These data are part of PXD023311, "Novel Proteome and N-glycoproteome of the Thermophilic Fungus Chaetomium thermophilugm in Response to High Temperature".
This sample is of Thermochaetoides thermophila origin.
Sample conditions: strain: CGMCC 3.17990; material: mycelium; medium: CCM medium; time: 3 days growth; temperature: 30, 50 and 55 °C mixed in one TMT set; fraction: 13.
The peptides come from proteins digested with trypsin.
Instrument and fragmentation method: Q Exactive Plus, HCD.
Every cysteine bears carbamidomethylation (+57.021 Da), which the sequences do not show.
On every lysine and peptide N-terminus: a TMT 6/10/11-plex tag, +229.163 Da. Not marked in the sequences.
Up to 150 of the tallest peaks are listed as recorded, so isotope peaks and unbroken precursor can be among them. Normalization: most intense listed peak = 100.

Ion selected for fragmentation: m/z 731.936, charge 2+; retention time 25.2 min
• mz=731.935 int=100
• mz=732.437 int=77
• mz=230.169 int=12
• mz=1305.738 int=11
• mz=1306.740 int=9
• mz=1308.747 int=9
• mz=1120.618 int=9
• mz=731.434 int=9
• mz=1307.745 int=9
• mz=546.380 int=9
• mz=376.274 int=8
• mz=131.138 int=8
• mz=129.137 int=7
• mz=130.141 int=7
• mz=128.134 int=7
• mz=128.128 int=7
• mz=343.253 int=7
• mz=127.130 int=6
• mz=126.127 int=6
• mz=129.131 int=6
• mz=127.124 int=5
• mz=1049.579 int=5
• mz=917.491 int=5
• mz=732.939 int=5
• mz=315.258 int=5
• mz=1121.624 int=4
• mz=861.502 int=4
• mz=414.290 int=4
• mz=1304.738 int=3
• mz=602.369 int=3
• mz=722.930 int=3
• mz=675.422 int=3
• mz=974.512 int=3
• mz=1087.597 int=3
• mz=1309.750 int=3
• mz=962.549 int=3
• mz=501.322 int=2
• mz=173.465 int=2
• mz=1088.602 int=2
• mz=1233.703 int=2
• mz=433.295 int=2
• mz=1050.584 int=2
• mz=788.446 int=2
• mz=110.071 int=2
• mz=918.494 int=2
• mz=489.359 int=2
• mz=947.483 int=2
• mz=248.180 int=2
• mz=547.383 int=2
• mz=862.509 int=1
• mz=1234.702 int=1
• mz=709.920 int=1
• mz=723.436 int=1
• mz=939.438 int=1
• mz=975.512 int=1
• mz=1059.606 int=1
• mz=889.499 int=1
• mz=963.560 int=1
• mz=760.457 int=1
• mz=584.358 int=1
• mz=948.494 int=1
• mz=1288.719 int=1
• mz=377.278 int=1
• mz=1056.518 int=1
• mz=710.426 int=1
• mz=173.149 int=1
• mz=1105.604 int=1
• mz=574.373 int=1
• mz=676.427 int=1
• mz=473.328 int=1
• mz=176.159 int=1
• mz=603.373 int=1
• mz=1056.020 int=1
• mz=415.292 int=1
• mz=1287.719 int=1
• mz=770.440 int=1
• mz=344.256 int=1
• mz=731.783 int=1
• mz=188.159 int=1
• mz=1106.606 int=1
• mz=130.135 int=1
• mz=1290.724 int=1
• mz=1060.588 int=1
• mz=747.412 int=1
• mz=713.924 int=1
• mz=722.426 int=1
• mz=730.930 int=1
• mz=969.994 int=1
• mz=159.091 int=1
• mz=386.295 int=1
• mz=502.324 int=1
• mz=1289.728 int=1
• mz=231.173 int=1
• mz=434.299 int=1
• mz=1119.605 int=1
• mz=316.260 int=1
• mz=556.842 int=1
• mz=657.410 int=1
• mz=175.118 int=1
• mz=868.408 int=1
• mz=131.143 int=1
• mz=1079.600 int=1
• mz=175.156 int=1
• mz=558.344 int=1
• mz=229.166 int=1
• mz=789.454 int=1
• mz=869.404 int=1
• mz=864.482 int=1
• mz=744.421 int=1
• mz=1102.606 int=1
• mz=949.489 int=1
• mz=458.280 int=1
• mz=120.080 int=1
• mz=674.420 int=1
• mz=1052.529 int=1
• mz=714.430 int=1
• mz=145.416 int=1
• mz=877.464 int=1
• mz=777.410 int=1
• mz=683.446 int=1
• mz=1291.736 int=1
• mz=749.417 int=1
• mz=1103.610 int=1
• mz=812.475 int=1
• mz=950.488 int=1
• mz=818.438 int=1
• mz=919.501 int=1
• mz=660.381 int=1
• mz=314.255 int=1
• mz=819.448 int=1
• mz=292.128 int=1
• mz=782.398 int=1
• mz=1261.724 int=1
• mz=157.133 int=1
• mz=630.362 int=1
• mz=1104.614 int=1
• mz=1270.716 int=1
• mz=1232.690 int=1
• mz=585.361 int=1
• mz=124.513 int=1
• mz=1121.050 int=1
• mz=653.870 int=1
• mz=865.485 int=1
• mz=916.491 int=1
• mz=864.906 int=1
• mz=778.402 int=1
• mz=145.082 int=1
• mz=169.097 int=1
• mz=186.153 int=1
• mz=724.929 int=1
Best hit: IASTWEGIK [very strong]
PTMs: only the fixed ones; Elemental formula: C62[13C]8H113N13[15N]2O18; Calculated monoisotopic mass: 1461.8597 Da; Explained intensity: 79%; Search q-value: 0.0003; From protein: Transaldolase (CTHT_0013420, G0S1F6); Location: 130-138; Protein's organism: Chaetomium thermophilum; Measured neutral mass: 1461.857 Da; Residues the ladder does not order: none
Fragment ions:
y1	376.274
y2	489.359
y3	546.380
y4	675.422
y5	861.502
y6	962.549
y7	1049.579
y8	1120.618
b1	343.253
b2	414.290
b3	501.322
b4	602.369
b5	788.446
b6	917.491
b7	974.512
b8	1087.597
y4-H2O	657.410
y8-H2O	1102.606
b4-H2O	584.358
b5-H2O	770.440
a1	315.258
a2	386.295
a3	473.328
a4	574.373
a5	760.457
a6	889.499
a8	1059.606
precursor-H2O²⁺	722.930
precursor²⁺	731.935
Imm-W	159.091
tag ion	230.169
reporter	126.127
reporter	127.124
reporter	127.130
reporter	128.128
reporter	128.134
reporter	129.131
reporter	129.137
reporter	130.135
reporter	130.141
reporter	131.138
reporter	131.143
tag ion iso1	231.173
a1 iso1	316.260
b1 iso1	344.256
y1 iso1	377.278
b2 iso1	415.292
b3 iso1	502.324
y3 iso1	547.383
b4-H2O iso1	585.361
b4 iso1	603.373
y4 iso1	676.427
precursor-H2O²⁺ iso1	723.436
precursor²⁺ iso1	732.437
precursor²⁺ iso2	732.939
b5 iso1	789.454
y5 iso1	862.509
b6 iso1	918.494
b6 iso2	919.501
y6 iso1	963.560
b7 iso1	975.512
y7 iso1	1050.584
b8 iso1	1088.602
y8-H2O iso1	1103.610
y8-H2O iso2	1104.614
y8 iso1	1121.624